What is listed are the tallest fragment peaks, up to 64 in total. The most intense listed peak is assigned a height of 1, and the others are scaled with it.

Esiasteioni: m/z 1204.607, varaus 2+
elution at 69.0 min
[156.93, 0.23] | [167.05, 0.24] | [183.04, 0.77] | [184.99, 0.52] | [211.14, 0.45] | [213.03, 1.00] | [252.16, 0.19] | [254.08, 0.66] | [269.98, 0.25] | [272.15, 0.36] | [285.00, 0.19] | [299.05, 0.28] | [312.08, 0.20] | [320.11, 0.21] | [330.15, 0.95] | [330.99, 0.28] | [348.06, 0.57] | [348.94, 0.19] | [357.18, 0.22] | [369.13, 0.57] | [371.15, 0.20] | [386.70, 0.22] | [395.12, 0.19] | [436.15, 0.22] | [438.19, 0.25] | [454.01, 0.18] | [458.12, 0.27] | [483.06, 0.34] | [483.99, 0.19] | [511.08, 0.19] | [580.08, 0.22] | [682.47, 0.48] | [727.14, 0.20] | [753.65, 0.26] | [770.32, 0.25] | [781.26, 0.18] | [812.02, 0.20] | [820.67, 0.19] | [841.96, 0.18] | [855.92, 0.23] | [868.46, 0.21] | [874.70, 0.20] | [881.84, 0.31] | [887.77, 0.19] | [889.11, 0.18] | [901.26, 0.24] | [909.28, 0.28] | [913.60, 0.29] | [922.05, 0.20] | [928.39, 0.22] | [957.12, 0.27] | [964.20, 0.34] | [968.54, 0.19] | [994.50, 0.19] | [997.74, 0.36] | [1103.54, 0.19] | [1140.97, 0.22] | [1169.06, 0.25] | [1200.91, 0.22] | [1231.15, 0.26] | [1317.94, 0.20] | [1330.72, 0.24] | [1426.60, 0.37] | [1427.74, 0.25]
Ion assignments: y2 (213.03), y3 (312.08), y4 (369.13), y7 (682.47), y8 (753.65), y15 (1426.60), y19 2+ (964.20), b3 (272.15), b2-H2O (156.93), b3-H2O (254.08), a4 (357.18), y15 iso1 (1427.74)
Proposed peptides:
* SSPLPSYYSPATTTTTASLIGVHG [90%]
Theoretical neutral mass: 2407.1907 Da | Explained intensity: 26% | Bond coverage: 8 of 23 | Measured neutral mass: 2407.199 Da | Termini: one end was not made by the enzyme

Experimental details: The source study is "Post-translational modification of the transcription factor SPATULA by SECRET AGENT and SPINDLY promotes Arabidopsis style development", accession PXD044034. The specimen is from Arabidopsis thaliana. The study asks how the O-glycosyltransferases SECRET AGENT (O-GlcNAc) and SPINDLY (O-fucose) modify the transcription factor SPATULA during Arabidopsis style development. SPT–sYFP was immunoprecipitated from young inflorescences of a complementation line and of sec-5 and spy-3 mutant backgrounds, gel-separated, and the SPT band analysed for glycosylated N-terminal peptides; in vitro glycosylation assays were also analysed. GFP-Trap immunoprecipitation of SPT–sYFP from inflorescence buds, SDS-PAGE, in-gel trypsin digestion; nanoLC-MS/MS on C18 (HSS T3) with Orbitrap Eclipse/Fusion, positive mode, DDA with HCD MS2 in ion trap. Peptides were produced with trypsin as the protease. How were the ions fragmented? By HCD. Fragments were measured at unit resolution, so match them within 0.5 m/z.